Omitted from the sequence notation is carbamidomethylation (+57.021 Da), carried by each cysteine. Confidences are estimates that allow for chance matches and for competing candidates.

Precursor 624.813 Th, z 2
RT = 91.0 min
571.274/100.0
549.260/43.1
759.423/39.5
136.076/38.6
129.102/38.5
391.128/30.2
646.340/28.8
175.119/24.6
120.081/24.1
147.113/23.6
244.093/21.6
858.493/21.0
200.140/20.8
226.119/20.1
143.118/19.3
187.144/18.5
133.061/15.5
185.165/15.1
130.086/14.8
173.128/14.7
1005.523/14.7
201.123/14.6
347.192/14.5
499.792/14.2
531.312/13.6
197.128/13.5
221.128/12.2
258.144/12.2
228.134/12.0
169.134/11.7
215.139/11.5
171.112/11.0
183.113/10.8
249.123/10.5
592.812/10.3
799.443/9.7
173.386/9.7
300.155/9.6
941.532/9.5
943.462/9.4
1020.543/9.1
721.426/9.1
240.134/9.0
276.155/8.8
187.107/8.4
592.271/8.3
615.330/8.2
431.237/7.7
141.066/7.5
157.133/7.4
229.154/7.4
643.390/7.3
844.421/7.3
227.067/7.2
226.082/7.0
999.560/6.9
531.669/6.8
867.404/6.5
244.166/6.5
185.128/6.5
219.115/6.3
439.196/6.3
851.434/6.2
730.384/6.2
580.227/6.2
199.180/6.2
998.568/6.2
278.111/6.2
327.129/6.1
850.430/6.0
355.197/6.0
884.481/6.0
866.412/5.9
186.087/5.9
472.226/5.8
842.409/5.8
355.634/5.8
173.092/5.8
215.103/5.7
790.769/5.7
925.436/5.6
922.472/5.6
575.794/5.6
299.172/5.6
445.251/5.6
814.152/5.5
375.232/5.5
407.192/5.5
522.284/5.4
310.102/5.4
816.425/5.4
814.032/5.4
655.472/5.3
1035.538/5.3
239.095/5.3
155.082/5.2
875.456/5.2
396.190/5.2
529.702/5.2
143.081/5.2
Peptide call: DQM(ox)VLDALAEK
Match confidence: 99%
Monoisotopic mass: 1247.6068 Da; Neutral mass: 1247.611 Da
Marked peaks: 147.11 y1; 276.16 y2; 347.19 y3; 531.31 y5; 646.34 y6; 759.42 y7; 858.49 y8; 1005.52 y9; 244.09 b2; 391.13 b3; 129.10 y1-H2O; 130.09 y1-NH3; 258.14 y2-H2O; 941.53 y9-CH4SO; 226.08 b2-H2O; 227.07 b2-NH3; 327.13 b3-CH4SO; 592.81 precursor-CH4SO^2+; 300.16 internal-LDA

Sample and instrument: Recorded for this sample: organism: human gut microbiota; material: fecal microbes (stool). Cleavage enzyme: trypsin. Measured on Orbitrap Fusion (HCD).